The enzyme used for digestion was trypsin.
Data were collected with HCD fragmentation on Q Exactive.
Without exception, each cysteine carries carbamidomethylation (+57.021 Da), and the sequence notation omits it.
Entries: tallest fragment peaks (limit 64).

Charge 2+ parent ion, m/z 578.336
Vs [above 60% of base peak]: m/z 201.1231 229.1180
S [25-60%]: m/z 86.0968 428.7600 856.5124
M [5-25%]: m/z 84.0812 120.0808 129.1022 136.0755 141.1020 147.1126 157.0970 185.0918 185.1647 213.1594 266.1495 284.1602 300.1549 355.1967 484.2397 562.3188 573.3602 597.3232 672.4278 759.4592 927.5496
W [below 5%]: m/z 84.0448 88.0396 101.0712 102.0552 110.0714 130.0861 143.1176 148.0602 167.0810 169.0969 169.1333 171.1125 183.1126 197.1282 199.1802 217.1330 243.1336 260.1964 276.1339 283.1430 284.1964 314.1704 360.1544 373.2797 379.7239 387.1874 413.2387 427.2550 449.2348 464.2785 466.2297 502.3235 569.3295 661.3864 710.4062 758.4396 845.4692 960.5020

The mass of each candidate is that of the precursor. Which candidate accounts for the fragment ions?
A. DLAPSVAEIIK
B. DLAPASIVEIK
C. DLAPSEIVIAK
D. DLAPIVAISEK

The peptide is DLAPSVAEIIK (A).

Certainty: 0.99
Fragment matches:
  147.1126 y1
  260.1964 y2
  373.2797 y3
  502.3235 y4
  573.3602 y5
  672.4278 y6
  759.4592 y7
  856.5124 y8
  428.7600 y8++
  927.5496 y9
  464.2785 y9++
  229.1180 b2
  300.1549 b3
  484.2397 b5
  129.1022 y1-H2O
  130.0861 y1-NH3
  466.2297 b5-H2O
  88.0396 a1
  201.1231 a2
  569.3295 parent-H2O++
  141.1020 int(AP-CO)
  143.1176 int(VA-CO)
  157.0970 int(PS-CO)
  167.0810 int(PS-H2O)
  169.0969 int(AP)
  171.1125 int(VA)
  185.0918 int(PS)
  243.1336 int(EI)
  266.1495 int(PSV-H2O)
  284.1602 int(PSV)
  314.1704 int(AEI)
  355.1967 int(APSV)
  387.1874 int(SVAE)
  413.2387 int(VAEI)
  427.2550 int(AEII)
  597.3232 int(PSVAEI)
  84.0448 imm E-H2O
  84.0812 imm K-NH3
  86.0968 imm L/I
  102.0552 imm E